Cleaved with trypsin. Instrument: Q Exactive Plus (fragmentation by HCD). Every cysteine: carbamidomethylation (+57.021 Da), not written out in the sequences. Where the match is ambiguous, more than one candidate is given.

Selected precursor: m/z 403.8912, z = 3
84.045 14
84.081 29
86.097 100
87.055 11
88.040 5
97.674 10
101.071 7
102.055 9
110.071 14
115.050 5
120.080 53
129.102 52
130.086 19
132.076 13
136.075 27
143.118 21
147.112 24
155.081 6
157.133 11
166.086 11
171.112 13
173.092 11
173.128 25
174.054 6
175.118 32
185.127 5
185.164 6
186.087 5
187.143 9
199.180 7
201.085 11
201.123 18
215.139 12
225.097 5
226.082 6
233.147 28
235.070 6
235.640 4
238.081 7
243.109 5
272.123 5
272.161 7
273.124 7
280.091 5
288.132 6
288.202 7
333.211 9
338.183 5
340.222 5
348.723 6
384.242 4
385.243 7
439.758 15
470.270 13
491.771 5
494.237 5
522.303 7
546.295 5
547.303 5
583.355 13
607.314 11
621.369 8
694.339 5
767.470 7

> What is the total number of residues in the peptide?
Residues: 11.

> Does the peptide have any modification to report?
No, none.

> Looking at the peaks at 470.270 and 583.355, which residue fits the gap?
Measured gap 113.085 versus residue mass 113.084: a match to leucine or isoleucine (L/I).

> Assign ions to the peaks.
86.10: imm L/I
129.10: y1-H2O
84.08: imm K-NH3
147.11: y1
130.09: y1-NH3
439.76: y8-H2O^2
84.05: imm E-H2O
110.07: imm H
583.36: y5
470.27: y4
87.06: a1
333.21: y3
102.06: imm E
767.47: y7
101.07: imm Q
226.08: b2-NH3
348.72: y6^2
243.11: b2
338.18: IHS internal
225.10: b2-H2O
272.12: AEA internal
235.64: y4^2
384.24: y7^2

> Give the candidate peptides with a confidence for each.
  NQAEALIHSVK | 99%

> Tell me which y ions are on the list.
y1, y3, y4, y5, y6 and y7.

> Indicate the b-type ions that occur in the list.
b2.

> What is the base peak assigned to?
The signal at m/z 86.097 is annotated imm L/I: the immonium ion of leucine or isoleucine.